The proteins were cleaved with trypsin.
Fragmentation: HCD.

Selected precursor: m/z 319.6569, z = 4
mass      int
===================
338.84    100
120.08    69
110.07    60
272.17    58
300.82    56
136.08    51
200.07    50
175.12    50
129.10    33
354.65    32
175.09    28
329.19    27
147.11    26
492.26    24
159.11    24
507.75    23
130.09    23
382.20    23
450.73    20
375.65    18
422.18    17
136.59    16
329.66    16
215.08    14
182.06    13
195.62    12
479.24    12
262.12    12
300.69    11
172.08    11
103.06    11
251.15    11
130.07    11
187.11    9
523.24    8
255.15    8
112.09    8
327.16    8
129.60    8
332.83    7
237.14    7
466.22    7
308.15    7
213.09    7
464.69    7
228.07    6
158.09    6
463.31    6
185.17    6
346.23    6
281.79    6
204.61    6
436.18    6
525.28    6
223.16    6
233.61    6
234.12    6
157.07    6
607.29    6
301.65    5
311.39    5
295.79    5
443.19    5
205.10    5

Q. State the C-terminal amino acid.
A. R, arginine.

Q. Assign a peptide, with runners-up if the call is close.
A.
* NFGGHRDYGPR (prob. 99%)

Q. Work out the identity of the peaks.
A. imm. H = 110.07 | imm. R-NH3 = 112.09 | imm. F = 120.08 | imm. Y = 136.08 | y2 2+ = 136.59 | y1-NH3 = 158.09 | y1 = 175.12 | int(FG) = 205.10 | a2 = 234.12 | y2-NH3 = 255.15 | b2 = 262.12 | y2 = 272.17 | y7 3+ = 300.82 | y3 = 329.19 | y9 3+ = 338.84 | y6 2+ = 382.20 | y7 2+ = 450.73 | int(GHRD) = 466.22 | y8 2+ = 479.24 | y4 = 492.26 | y9 2+ = 507.75 | y5 = 607.29

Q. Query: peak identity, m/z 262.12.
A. m/z 262.12, ion b2, the first 2 residues (NF), charge 1+.

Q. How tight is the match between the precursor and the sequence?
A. The error is +6.3 ppm relative to the theoretical m/z of 319.6549.

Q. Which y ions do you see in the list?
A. y1, y2, y3, y4, y5, y6, y7, y8 and y9.

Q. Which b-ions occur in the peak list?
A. b2.